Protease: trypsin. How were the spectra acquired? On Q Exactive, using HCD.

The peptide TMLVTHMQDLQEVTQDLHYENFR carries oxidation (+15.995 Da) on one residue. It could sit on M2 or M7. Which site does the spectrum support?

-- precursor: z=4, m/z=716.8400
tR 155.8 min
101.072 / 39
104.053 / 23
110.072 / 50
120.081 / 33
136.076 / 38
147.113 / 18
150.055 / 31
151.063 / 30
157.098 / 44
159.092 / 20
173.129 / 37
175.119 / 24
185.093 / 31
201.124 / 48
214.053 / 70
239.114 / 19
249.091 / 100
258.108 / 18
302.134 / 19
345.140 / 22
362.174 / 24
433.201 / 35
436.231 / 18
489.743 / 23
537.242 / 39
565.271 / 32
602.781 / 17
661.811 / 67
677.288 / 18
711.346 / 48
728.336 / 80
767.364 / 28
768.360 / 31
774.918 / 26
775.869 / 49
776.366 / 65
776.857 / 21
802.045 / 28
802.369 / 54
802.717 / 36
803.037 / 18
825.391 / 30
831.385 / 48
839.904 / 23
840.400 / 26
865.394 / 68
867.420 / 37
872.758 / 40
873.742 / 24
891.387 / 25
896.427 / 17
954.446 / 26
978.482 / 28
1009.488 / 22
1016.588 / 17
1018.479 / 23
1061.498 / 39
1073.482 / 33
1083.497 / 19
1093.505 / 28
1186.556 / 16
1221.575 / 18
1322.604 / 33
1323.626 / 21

TM[+15.9949]LVTHMQDLQEVTQDLHYENFR, with M2 as the site. What is seen for b(2) at 249.091, y(18)+++ at 768.360 and y(21)+++ at 872.758 fits M2 and does not fit M7.

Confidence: 99%
Peak annotations:
immonium Q	101.07
immonium M	104.05
immonium H	110.07
immonium F	120.08
immonium Y	136.08
int. VT-CO	173.13
y(1)	175.12
b(2)-CH4SO	185.09
int. VT	201.12
int. TH	239.11
b(2)	249.09
int. QE	258.11
int. TQD	345.14
b(3)	362.17
y(6)++	433.20
y(3)	436.23
y(7)++	489.74
b(9)++	537.24
y(4)	565.27
y(9)-NH3++	602.78
y(10)++	661.81
y(11)++	711.35
y(5)	728.34
b(19)+++	767.36
y(18)+++	768.36
y(12)++	775.87
y(12)++ M+1	776.37
y(19)+++	802.05
y(13)-NH3++	831.39
y(13)++	839.90
y(13)++ M+1	840.40
y(6)	865.39
y(21)+++	872.76
y(14)++	896.43
y(7)	978.48
b(9)	1073.48
y(17)++	1083.50
y(8)	1093.51
b(10)	1186.56
y(9)	1221.58
y(10)	1322.60